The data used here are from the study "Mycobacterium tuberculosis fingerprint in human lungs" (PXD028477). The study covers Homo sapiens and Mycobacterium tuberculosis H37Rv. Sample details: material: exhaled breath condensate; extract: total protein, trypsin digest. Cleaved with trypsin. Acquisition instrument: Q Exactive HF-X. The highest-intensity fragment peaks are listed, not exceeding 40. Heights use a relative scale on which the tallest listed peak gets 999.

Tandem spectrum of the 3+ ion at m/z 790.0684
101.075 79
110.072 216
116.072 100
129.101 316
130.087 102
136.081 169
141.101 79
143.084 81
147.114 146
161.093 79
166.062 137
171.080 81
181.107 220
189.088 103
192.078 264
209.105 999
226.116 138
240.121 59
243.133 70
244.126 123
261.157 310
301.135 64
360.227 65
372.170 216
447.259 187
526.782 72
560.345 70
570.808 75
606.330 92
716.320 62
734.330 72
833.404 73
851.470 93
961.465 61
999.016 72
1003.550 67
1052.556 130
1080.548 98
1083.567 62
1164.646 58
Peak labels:
147.114,y1
261.157,y2
360.227,y3
447.259,y4
560.345,y5
851.470,y7
1164.646,y10
999.016,y18 2+
1080.548,y19 2+
209.105,b2
372.170,b3
734.330,b7
833.404,b8
961.465,b9
130.087,y1-NH3
716.320,b7-H2O
181.107,a2
110.072,H immonium
Sequence: AHYGGFTVQNEANKYQISVNK, 99%
Mods: none | Mass error: +9.5 ppm | Bonds covered: 12 of 20 | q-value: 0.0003 | From protein: Fibrinogen beta chain (FGB, P02675) | Protein's organism: Homo sapiens | Observed mass: 2367.183 Da